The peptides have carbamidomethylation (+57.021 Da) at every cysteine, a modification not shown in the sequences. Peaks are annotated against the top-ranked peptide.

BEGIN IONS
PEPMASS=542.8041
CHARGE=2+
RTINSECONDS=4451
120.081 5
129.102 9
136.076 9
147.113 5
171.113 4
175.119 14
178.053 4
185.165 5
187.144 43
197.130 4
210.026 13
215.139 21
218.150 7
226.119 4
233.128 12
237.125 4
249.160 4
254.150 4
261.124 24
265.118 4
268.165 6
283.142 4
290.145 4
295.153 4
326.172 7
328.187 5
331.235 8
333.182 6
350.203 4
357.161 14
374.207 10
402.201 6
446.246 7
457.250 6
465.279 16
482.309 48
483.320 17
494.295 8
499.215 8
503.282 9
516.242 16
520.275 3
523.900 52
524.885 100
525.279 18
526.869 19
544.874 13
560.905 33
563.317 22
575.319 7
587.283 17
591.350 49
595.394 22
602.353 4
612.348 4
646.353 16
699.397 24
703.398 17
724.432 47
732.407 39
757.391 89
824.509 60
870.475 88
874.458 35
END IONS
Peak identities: [(175.119, "y1"), (290.145, "y2"), (516.242, "y4"), (587.283, "y5"), (757.391, "y7"), (870.475, "y8"), (215.139, "b2"), (499.215, "y4-NH3"), (197.130, "b2-H2O"), (187.144, "a2")]
Suggested sequence: TLLGLAPEDR
Conf.: 0.99
Mods: none; Bond coverage: 6 of 9; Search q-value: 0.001; Observed mass: 1083.594 Da

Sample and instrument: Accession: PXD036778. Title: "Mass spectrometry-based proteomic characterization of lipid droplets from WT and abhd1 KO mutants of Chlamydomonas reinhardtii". Sample: Chlamydomonas reinhardtii. Sample details: material: isolated lipid droplets; treatment: nitrogen starvation; genotype: abhd1-2 knockout. Proteolysis was carried out with trypsin. Instrument = Q Exactive HF.